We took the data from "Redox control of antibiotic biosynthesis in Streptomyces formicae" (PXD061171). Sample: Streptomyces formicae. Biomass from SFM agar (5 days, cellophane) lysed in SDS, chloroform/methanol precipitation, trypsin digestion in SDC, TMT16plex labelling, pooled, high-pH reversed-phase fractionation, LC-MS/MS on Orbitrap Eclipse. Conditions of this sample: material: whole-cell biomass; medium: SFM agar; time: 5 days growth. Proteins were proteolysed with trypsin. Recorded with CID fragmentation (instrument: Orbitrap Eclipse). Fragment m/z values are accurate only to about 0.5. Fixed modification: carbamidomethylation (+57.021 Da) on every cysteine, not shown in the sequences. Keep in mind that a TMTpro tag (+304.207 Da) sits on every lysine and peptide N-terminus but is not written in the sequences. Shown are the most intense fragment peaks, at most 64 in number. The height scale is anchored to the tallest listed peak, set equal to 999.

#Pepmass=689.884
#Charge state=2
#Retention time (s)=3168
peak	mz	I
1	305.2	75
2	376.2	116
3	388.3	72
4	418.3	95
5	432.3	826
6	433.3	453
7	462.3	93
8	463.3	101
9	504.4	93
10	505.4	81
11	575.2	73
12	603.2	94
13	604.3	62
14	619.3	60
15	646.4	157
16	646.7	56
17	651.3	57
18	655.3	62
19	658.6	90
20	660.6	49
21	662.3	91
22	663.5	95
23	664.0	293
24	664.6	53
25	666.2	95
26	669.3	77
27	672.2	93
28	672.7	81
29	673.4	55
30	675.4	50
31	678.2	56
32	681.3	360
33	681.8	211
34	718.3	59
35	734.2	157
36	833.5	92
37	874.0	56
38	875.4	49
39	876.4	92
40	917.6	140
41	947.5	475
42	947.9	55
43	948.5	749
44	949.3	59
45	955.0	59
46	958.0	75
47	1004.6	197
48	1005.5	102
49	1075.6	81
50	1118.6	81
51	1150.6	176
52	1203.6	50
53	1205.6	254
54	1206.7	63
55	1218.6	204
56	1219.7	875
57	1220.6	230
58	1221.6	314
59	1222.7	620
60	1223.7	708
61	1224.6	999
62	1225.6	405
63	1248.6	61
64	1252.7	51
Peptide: AQASGLDGLSR - fairly high, 90%
Modifications: only the fixed ones; Bonds covered: 6 of 10; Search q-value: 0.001; Species: Streptomyces formicae; Precursor neutral mass: 1377.753 Da; Order taken from the database: G5-D7, L9-R11
Annotation:
432.3 y4
875.4 y9
376.2 b1
504.4 b2
575.2 b3
662.3 b4
947.5 b7
1004.6 b8
681.3 p-H2O++
1005.5 b8 M+1